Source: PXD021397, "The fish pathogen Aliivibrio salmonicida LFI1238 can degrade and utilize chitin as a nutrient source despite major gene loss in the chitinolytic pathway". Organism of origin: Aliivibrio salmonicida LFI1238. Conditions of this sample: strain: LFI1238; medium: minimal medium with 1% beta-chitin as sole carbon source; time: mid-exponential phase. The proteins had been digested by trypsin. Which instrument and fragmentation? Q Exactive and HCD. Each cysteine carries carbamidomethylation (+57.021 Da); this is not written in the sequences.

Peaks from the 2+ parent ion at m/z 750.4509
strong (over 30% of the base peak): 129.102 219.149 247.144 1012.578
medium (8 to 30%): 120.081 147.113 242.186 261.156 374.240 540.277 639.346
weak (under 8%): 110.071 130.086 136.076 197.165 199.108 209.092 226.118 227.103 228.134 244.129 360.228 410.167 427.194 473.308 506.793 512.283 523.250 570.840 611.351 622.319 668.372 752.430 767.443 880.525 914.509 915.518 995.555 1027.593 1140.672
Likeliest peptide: VFIKPGTGNIVINK
Confidence in the match: near certain
Mods: none
Elemental formula: C70H118N18O18
Monoisotopic mass: 1498.8871 Da
Precursor mass error: +0.1 ppm
Bonds covered: 9 of 13
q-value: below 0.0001
Source protein: Small ribosomal subunit protein uS9 (rpsI, B6ELJ4)
Location: 19-32
Precursor neutral mass: 1498.887 Da
Peak assignments: 129.102 -> y_1-H2O; 247.144 -> b_2; 1012.578 -> y_10; 219.149 -> a_2; 242.186 -> internal IK; 261.156 -> y_2; 120.081 -> imm. F; 540.277 -> internal PGTGNI; 147.113 -> y_1; 374.240 -> y_3; 570.840 -> y_11++; 244.129 -> y_2-NH3; 915.518 -> y_9; 427.194 -> internal PGTGN; 360.228 -> b_3; 914.509 -> b_9; 130.086 -> y_1-NH3; 473.308 -> y_4; 506.793 -> y_10++; 1140.672 -> y_11; 995.555 -> y_10-NH3; 1027.593 -> b_10; 228.134 -> internal NI